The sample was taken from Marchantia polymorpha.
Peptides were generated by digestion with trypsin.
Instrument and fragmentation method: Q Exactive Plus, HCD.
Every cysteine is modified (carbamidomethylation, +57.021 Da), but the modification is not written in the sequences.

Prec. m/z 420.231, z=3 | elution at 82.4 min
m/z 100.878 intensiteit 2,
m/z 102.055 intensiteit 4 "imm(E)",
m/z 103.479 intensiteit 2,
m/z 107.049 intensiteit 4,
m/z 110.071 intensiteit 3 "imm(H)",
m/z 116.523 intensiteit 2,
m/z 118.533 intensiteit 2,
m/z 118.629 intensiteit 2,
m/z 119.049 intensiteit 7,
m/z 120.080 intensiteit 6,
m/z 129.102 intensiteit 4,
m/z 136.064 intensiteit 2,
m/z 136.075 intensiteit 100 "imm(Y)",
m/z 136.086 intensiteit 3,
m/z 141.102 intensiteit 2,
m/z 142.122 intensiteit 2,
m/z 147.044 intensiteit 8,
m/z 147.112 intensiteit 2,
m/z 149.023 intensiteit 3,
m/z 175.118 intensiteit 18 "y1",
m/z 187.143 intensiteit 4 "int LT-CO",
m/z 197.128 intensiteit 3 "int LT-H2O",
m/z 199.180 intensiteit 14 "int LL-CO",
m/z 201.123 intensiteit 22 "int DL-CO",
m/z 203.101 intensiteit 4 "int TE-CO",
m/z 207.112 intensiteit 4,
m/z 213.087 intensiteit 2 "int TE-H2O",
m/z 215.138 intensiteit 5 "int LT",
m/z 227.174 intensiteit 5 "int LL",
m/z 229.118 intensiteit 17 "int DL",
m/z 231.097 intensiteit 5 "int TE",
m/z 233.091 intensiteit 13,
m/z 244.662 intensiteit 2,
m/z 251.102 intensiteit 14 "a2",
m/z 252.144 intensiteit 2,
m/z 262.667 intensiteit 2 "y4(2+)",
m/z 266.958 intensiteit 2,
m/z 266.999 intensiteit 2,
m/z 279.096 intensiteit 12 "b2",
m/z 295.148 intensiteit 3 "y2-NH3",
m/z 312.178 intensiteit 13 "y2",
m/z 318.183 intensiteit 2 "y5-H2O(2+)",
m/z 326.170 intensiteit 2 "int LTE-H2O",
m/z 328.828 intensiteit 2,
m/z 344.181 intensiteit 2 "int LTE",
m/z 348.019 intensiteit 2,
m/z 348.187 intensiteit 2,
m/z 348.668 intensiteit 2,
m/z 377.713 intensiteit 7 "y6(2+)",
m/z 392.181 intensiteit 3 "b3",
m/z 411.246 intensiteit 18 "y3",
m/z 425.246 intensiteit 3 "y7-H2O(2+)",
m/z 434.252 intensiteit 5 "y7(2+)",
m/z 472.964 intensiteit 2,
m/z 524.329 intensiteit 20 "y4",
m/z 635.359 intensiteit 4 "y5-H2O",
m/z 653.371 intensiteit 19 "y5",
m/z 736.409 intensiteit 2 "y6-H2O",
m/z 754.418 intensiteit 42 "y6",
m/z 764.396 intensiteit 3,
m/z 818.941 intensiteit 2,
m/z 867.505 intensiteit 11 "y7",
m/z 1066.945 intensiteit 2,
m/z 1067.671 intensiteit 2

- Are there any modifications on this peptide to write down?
  No reportable modification.

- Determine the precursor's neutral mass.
  Result 1257.671 Da; calc: (m/z − 1.00728) × 3.

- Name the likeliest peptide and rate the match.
  YDLLTELVHR
Confidence: 0.99
Competing matches: none in contention